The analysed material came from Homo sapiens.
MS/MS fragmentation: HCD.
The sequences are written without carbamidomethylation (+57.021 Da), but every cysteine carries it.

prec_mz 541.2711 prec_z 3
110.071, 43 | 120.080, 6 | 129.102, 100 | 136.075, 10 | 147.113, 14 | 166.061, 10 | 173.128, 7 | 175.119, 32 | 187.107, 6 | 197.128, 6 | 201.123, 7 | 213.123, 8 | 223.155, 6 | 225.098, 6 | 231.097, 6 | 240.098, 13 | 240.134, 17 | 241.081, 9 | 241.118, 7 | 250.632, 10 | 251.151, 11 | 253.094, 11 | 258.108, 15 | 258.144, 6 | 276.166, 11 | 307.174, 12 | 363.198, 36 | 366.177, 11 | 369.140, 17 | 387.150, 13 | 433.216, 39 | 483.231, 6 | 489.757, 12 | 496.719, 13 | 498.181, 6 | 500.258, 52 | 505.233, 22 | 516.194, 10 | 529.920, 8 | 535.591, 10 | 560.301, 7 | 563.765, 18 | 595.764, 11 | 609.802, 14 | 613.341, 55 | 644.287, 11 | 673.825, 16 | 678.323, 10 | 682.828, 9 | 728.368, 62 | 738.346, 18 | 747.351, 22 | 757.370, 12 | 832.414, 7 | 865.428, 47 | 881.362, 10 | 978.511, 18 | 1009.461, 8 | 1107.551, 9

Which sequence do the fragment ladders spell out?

From precursor m/z 541.2711 and charge 3+, the neutral mass comes to 1620.791 Da.

Reading from the C-terminal end, the y series starts at water plus a proton (19.018):
y1 175.119: +156.101 = R
y2 276.166: +101.047 = T
y3 363.198: +87.032 = S
y4 500.258: +137.060 = H
y5 613.341: +113.083 = L/I
y6 728.368: +115.027 = D
y7 865.428: +137.060 = H
y8 978.511: +113.083 = L/I
y9 1107.551: +129.040 = E
Spacing between the final y ion and MH+: 514.25 = a stretch of undetermined residues

Reading the b ions from the N-terminus, with a proton (1.007) as the start:
b2 258.144: +257.137 = possibly E + K, or R + T
b ion 644.287: +386.143 = a stretch of undetermined residues
b ion 757.370: +113.083 = L/I
b ion 1009.461: +252.091 = possibly D + H

Between the cleavages of b 258.144 and y 1107.551, by the precursor mass: 257.11 = possibly A + W, or E + Q

Together the steps give [257.137][257.11]ELHDLHSTR, with each open stretch written as its mass. I and L are not distinguished.

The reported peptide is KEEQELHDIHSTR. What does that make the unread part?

257.137: KE, 257.138 by calculation
257.11: EQ, 257.101 by calculation
Calculated mass 1620.786 Da; observed 1620.791 Da.

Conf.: 0.99
Annotation:
728.368: y6
613.341: y5
500.258: y4
865.428: y7
110.071: immonium H
433.216: y7++
363.198: y3
175.119: y1
505.233: b8++
747.351: y12++
978.511: y8
738.346: y12-H2O++
240.134: b2-H2O
369.140: int(EEQ-H2O)
673.825: b11++
258.108: int(EQ)
609.802: y10-NH3++
387.150: int(EEQ)
240.098: int(EQ-H2O)
496.719: b8-NH3++
489.757: y8++
757.370: b6
307.174: y5++
253.094: int(HD)
251.151: int(LH)
644.287: b5
366.177: int(LHD)
276.166: y2
250.632: y4++
535.591: precursor-NH3+++
516.194: int(EEQE)
682.828: y11++
1107.551: y9
1009.461: b8
241.118: b2-NH3
223.155: int(LH-CO)
225.098: int(HS)
258.144: b2
483.231: y4-NH3